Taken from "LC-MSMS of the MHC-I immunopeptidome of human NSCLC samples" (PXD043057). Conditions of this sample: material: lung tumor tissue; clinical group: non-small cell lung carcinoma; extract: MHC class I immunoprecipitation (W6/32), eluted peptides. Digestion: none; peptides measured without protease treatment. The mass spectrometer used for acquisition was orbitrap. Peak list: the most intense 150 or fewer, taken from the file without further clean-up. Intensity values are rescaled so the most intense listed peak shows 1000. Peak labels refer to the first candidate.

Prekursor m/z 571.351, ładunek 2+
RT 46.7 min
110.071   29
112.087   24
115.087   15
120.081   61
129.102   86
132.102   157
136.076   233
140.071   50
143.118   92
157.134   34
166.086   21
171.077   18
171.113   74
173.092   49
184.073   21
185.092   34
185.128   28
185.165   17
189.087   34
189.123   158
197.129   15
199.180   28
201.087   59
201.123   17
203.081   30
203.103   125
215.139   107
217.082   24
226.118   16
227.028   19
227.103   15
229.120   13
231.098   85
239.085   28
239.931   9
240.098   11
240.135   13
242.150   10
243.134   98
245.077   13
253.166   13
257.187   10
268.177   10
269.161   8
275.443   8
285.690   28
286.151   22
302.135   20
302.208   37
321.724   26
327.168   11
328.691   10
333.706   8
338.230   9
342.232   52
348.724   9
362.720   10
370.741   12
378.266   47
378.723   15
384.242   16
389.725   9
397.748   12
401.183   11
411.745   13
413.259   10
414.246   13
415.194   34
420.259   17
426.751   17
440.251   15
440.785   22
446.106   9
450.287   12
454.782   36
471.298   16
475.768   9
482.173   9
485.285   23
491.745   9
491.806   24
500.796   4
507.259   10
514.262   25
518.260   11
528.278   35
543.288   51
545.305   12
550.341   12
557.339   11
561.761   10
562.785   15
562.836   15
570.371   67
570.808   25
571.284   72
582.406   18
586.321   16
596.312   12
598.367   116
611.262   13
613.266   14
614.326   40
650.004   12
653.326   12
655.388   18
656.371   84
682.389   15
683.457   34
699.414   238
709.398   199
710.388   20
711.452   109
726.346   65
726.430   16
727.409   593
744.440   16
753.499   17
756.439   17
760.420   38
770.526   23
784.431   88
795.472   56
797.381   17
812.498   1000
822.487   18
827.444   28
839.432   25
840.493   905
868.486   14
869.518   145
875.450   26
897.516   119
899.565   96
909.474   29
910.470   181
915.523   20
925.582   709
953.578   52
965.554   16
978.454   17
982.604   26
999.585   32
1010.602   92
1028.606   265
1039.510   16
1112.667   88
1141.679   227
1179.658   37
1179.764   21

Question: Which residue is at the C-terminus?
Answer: L/I, leucine or isoleucine.

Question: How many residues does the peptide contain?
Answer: Residue count: 10.

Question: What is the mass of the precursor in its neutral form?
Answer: It comes to 1140.687 Da, via (m/z − 1.00728) × 2.

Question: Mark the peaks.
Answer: 132.102 is y1 +L | 189.123 is y2 +G | 302.208 is y3 +I | 770.526 is y7 | 899.565 is y8 +E | 450.287 is y8^2 | 1028.606 is y9 +E | 243.134 is b2 +IE | 528.278 is b4 +ER | 656.371 is b5 +K | 328.691 is b5^2 | 727.409 is b6 +A | 840.493 is b7 +I | 953.578 is b8 +I | 1010.602 is b9 +G | 171.113 is y2-H2O | 753.499 is y7-NH3 | 709.398 is b6-H2O | 710.388 is b6-NH3 | 822.487 is b7-H2O | 411.745 is b7-H2O^2 | 215.139 is a2 | 699.414 is a6 | 812.498 is a7 | 925.582 is a8 | 982.604 is a9 | 562.836 is precursor-NH3^2 | 414.246 is internal ERK | 415.194 is internal EER | 485.285 is internal ERKA | 543.288 is internal EERK | 112.087 is R-NH3 immonium

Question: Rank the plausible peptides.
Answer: IEERKAIIGL, 99%

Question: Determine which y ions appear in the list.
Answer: y1, y2, y3, y7, y8 and y9.

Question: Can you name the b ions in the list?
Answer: b2, b4, b5, b6, b7, b8 and b9.

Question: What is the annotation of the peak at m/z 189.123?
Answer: The ion y2 accounts for m/z 189.123: the last 2 residues (GL), charge 1+.

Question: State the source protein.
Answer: Nck-associated protein 1 (NCKAP1, Q9Y2A7), residues 150 to 159.